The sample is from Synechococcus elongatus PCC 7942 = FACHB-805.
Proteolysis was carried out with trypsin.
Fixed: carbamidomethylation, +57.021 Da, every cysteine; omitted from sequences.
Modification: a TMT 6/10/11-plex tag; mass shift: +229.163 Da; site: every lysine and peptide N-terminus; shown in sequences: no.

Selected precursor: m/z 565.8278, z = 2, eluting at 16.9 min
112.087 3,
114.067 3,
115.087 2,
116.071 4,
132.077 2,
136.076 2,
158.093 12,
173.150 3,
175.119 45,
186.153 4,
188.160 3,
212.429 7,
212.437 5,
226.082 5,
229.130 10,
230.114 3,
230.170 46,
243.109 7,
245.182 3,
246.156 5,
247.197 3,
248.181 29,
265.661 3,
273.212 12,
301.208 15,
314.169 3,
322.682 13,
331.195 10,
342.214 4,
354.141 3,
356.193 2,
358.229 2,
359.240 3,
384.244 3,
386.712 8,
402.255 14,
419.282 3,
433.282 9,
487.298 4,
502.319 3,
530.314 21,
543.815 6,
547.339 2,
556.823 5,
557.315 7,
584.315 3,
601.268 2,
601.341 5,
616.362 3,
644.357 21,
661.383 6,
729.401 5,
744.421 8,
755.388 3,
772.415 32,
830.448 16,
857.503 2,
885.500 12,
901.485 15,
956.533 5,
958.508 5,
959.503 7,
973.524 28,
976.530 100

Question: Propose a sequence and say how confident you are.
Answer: ATQNQLAR
Confidence: 0.99

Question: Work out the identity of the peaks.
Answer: imm R-NH3 (112.087); y1-NH3 (158.093); y1 (175.119); y2-NH3 (229.130); TQ internal (230.114); whole tag (230.170); QN internal (243.109); y2 (246.156); a1 (273.212); b1 (301.208); y3-NH3 (342.214); NQL internal (356.193); y3 (359.240); b2-H2O (384.244); b2 (402.255); y4 (487.298); a3 (502.319); b3 (530.314); precursor-H2O++ (556.823); precursor-NH3++ (557.315); y5-NH3 (584.315); y5 (601.341); a4 (616.362); b4 (644.357); y6 (729.401); a5 (744.421); b5-NH3 (755.388); b5 (772.415); y7 (830.448); a6 (857.503); b6 (885.500); b7 (956.533)

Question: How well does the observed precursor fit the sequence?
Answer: That is an error of +0.3 ppm, since the calculated m/z is 565.8276.

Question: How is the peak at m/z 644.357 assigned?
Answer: For m/z 644.357, the assignment is b4: the first 4 residues (ATQN), charge 1+.

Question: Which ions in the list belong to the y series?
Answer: y1, y2, y3, y4, y5, y6 and y7.